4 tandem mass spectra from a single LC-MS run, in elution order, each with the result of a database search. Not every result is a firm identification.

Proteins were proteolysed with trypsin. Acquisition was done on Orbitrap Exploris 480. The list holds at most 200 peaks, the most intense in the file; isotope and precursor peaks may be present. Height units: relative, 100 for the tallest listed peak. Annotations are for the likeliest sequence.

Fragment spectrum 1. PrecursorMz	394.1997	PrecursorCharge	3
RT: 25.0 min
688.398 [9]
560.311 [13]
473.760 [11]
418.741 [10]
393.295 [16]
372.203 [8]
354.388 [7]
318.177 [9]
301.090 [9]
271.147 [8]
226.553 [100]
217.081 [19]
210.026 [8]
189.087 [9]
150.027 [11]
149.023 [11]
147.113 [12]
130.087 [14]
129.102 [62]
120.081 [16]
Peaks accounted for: y1 (147.11), y3 (318.18), y6 (688.40), b2 (217.08), y1-H2O (129.10), y1-NH3 (130.09), a2 (189.09), immonium F (120.08)
Putative peptide: TDEFKELGNK (very likely, 95%)
PTMs: none
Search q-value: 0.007

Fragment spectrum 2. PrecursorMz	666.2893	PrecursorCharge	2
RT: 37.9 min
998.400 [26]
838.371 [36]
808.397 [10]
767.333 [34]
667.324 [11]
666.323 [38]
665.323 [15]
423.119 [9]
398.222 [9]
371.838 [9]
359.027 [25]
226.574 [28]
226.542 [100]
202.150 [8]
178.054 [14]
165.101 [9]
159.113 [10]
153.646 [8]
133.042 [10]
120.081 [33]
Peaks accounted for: y7 (767.33), y8 (838.37), y9 (998.40), a2 (159.11), immonium F (120.08), immonium C(cam) (133.04)
Putative peptide: VSFC[Carbamidomethyl]ASSESAMR (very likely, 90%)
PTMs: carbamidomethylation on C4
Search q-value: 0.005

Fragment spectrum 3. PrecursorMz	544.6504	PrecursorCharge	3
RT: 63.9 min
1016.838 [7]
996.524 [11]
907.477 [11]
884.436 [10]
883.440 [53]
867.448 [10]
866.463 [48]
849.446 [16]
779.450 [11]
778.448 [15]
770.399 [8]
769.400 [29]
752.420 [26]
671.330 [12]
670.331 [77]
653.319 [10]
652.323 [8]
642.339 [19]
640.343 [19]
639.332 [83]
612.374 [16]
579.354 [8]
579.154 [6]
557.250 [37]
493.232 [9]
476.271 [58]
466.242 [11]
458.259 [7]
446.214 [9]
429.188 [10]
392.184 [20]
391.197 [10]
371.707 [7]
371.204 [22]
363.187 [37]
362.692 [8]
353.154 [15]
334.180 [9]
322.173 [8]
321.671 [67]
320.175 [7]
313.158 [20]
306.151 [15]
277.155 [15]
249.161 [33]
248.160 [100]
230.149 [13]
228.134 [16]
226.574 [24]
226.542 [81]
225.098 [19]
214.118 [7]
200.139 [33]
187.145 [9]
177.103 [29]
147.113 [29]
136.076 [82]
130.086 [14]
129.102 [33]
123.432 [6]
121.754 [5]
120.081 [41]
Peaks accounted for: y1 (147.11), y5 (579.35), y7 (778.45), y8 (907.48), y14^2+ (752.42), b2 (200.14), b6 (612.37), y1-H2O (129.10), y1-NH3 (130.09), immonium Y (136.08), y7 iso1 (779.45)
Putative peptide: KAVIAELEAQGYLVK (likely, 80%); or something else (long shot, 20%)
Likely interfering peptide: GFSHQLVNIYLDTK, charge 3, m/z 545.62; its peaks: y2 (248.16), y3 (363.19), b4 (429.19), y4 (476.27), b5 (557.25), y5 (639.33), b6 (670.33), b7 (769.40), y7 (866.46), b8 (883.44), b9 (996.52)

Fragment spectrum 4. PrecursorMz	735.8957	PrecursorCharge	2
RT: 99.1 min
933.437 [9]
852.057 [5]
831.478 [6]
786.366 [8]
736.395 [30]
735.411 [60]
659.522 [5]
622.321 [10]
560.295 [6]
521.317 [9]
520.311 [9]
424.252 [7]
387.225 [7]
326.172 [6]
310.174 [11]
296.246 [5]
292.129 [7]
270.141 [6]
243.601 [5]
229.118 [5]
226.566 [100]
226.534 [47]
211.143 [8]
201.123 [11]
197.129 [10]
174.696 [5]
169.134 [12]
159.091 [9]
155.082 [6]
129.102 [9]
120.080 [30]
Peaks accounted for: -
Putative peptide: no peptide assigned